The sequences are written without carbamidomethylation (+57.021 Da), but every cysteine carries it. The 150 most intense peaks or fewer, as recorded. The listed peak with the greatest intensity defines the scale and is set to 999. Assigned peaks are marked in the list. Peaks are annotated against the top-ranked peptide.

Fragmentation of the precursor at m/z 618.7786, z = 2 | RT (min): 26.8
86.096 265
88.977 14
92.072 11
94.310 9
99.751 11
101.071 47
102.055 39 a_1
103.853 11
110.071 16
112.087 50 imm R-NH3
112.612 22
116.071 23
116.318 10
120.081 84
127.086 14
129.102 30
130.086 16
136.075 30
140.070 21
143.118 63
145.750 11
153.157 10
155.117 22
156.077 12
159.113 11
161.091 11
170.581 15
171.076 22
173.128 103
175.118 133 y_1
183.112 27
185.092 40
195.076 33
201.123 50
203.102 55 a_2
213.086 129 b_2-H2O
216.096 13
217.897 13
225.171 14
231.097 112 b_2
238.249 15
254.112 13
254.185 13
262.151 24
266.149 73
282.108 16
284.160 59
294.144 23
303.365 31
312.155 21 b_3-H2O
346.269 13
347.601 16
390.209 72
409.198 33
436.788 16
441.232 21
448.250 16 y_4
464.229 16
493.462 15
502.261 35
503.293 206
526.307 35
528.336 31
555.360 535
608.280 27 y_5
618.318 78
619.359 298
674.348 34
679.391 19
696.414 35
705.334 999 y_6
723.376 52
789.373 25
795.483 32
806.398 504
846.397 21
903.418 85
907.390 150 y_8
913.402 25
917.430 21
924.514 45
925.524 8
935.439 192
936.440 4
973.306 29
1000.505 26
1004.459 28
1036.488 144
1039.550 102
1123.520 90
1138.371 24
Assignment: ETVSDPCSSVR (almost certain)
Modifications: only the fixed ones
Chemical formula: C48H81N15O21S
Theoretical neutral mass: 1235.5452 Da
Error: -2.1 ppm
Matched intensity: 29%
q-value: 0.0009
Neutral mass: 1235.543 Da
Order taken from the database: E1-T2, S4-D5, S8-V10
Further peaks fit a co-eluting peptide: LSTETSDIQSR, 2+, precursor 618.81. Ions: b_2 201.123, y_2 262.151, y_3 390.209, y_4 503.293, y_5 618.318, y_7 806.398, y_8 935.439, y_9 1036.488, y_10 1123.520

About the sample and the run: Species: Schistosoma mansoni. The sample: material: esophageal fragment of adult worm; time: adult, 45 days after mouse infection. Protease for the digest: trypsin. Instrument for these spectra: Q Exactive HF.